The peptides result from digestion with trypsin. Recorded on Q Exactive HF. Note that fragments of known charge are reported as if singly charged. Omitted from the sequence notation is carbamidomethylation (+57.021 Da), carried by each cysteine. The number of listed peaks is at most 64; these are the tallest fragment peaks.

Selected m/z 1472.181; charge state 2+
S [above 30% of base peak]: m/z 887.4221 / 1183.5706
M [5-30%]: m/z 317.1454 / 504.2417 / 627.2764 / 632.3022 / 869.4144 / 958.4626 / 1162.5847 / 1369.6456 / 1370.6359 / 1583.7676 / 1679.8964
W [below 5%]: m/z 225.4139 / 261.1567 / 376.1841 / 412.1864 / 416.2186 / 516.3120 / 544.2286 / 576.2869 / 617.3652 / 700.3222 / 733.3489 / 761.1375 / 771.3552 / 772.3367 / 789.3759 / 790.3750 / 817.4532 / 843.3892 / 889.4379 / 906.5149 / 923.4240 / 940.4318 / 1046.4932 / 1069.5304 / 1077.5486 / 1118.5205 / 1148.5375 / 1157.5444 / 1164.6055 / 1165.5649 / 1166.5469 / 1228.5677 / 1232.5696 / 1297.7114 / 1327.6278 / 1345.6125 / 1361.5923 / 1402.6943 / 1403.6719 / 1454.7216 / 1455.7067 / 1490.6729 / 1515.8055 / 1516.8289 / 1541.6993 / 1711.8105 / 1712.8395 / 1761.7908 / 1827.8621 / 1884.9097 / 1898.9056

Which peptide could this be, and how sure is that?
TSQVSSQAEQADGALTGEPQAPGTGAGADGGK
Reliability: firm

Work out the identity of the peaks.
261.1567 is y3; 376.1841 is y4; 504.2417 is y6; 632.3022 is y8; 733.3489 is y9; 790.3750 is y10; 887.4221 is y11; 958.4626 is y12; 1183.5706 is y14; 1369.6456 is y16; 1583.7676 is y18; 1711.8105 is y20; 317.1454 is b3; 416.2186 is b4; 789.3759 is b8; 1046.4932 is b10; 869.4144 is y11-H2O; 1165.5649 is y14-H2O; 1166.5469 is y14-NH3; 700.3222 is b7-H2O; 771.3552 is b8-H2O; 772.3367 is b8-NH3; 412.1864 is GEPQ internal